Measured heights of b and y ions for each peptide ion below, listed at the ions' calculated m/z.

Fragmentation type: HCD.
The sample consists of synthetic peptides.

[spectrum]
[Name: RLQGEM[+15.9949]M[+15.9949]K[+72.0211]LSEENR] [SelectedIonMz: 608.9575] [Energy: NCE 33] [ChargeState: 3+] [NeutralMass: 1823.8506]
     peak_mz          int          Ion
--------------------------------------
     175.119           57           y1
     289.162           19           y2
     366.179            5         b6++
     398.251           11           b3
     418.204           11           y3
     547.247           14           y4
     584.315           15           b5
     634.279          100           y5
     731.350           19           b6
     747.363           63           y6
     878.386           11           b7
     947.479           19           y7
    1078.502            8           b8
    1094.515            5           y8

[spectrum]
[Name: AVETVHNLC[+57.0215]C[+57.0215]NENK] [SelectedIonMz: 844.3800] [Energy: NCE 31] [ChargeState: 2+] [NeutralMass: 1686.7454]
     peak_mz          int          Ion
--------------------------------------
     147.113           22           y1
     171.113          100           b2
     261.156           65           y2
     300.155           38           b3
     390.198            8           y3
     401.203           51           b4
     432.732            3         b8++
     469.197            2         y7++
     500.271            4           b5
     504.241           20           y4
     526.218            3         y8++
     592.763            2        b10++
     594.748           38         y9++
     637.330           40           b6
     644.282            9        y10++
     649.784           10        b11++
     664.272           26           y5
     694.806           12        y11++
     714.306            8        b12++
     751.373           17           b7
     759.327           39        y12++
     824.303           37           y6
     864.457           27           b8
     937.387           14           y7
    1024.488           15           b9
    1051.430           97           y8
    1184.519           18          b10
    1188.488           87           y9
    1298.562            8          b11
    1388.604            6          y11
    1427.604           29          b12
    1517.647           10          y12
    1541.647            8          b13

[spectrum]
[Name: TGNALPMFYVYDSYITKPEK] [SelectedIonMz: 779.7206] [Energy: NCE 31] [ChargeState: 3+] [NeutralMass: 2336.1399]
     peak_mz          int          Ion
--------------------------------------
     147.113           59           y1
     187.108           31         y3++
     251.155           19         y4++
     273.119           75           b3
     276.155            7           y2
     344.156           64           b4
     373.208           37           y3
     457.241            9           b5
     540.782           16         y9++
     715.435           39           y6
     753.380           15        y12++
     826.914           58        y13++
     892.434            5        y14++
     940.961           11        y15++
     965.530           62           y8
     997.503          100        y16++
    1080.557           46           y9
    1243.620           66          y10
    1372.624           11          b12
    1505.752           25          y12
    1652.821           20          y13

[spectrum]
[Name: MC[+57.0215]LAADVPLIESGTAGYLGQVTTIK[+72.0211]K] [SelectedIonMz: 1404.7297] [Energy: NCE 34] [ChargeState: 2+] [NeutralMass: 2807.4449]
     peak_mz          int          Ion
--------------------------------------
     147.113           24           y1
     347.229          100           y2
     761.477           29           y6
     946.557           50           y8
    1059.641           29           y9
    1279.726           54          y11

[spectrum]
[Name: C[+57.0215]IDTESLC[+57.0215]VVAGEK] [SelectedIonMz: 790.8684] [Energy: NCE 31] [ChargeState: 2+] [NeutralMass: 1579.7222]
     peak_mz          int          Ion
--------------------------------------
     147.113           21           y1
     274.122           65           b2
     389.149           38           b3
     404.214           62           y4
     490.197           19           b4
     546.274            8        y10++
     602.351           22           y6
     619.239            6           b5
     706.271            2           b6
     762.381           36           y7
     875.466           30           y8
     962.498           44           y9
    1091.540           48          y10
    1192.588           18          y11
    1307.615          100          y12
    1420.699            3          y13

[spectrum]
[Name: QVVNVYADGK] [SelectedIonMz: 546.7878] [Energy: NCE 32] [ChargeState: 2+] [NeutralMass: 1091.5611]
     peak_mz          int          Ion
--------------------------------------
     147.113           57           y1
     204.134          100           y2
     228.134           37           b2
     319.161           33           y3
     327.203            5           b3
     383.690            4         y7++
     390.198           54           y4
     540.314            2           b5
     553.262           79           y5
     652.330           31           y6
     766.373           58           y7
     865.441           77           y8
     946.463            4           b9
     964.510           10           y9

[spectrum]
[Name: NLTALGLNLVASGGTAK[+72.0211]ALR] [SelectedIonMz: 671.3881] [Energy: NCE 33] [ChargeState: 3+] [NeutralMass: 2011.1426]
     peak_mz          int          Ion
--------------------------------------
     175.119           28           y1
     228.134           51           b2
     288.203            6           y2
     329.182            7           b3
     359.240           12           y3
     400.219            7           b4
     513.303            7           b5
     559.356           18           y4
     570.325            8           b6
     630.393           21           y5
     683.409           15           b7
     731.441            9           y6
     788.462           24           y7
     797.452           22           b8
     827.462            7        b17++
     845.484           48           y8
     910.536           18           b9
     932.516           64           y9
    1003.553          100          y10
    1102.621           23          y11
    1329.749            7          y13

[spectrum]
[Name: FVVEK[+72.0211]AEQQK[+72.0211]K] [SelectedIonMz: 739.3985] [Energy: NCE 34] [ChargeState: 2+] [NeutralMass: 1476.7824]
     peak_mz          int          Ion
--------------------------------------
     147.113           18           y1
     247.144          100           b2
     346.213           18           b3
     347.229           30           y2
     402.217            2         y6++
     475.255            7           b4
     475.287           17           y3
     502.275           12         y7++
     603.346           18           y4
     732.389           33           y5
     746.408            3           b6
     803.426           85           y6
    1003.542           97           y7
    1132.584           56           y8
    1231.653           65           y9
    1330.721            4          y10

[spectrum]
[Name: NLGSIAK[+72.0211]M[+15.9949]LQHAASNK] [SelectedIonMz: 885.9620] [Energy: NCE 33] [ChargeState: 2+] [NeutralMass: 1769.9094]
     peak_mz          int          Ion
--------------------------------------
     147.113           27           y1
     228.134          100           b2
     261.156           25           y2
     285.156           26           b3
     348.188           50           y3
     372.188           51           b4
     419.225           40           y4
     490.262           43           y5
     627.321           61           y6
     755.379           25           y7
     772.398           23        y14++
    1015.499           35           y9
    1215.615           42          y10
    1286.652           57          y11
    1352.699           16          b12
    1423.736           17          b13
    1543.790           30          y14

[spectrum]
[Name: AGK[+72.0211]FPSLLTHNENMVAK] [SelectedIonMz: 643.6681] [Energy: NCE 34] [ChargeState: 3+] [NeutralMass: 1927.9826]
     peak_mz          int          Ion
--------------------------------------
     129.066            5           b2
     147.113           15           y1
     218.150           22           y2
     317.218            7           y3
     329.182          100           b3
     448.259            5           y4
     471.727            6         y8++
     476.250            3           b4
     522.251            5         y9++
     562.302            4           y5
     578.793            4        y10++
     635.335            5        y11++
     660.335            1           b6
     678.851           10        y12++
     684.351            2        b12++
     691.344            4           y6
     727.377           49        y13++
     800.911           19        y14++
     805.387           15           y7
     900.969            1        y15++
     942.446           21           y8
    1043.494           28           y9
    1124.610            1          b10
    1156.578           13          y10
    1269.662            3          y11
    1356.694            7          y12
    1453.747            3          y13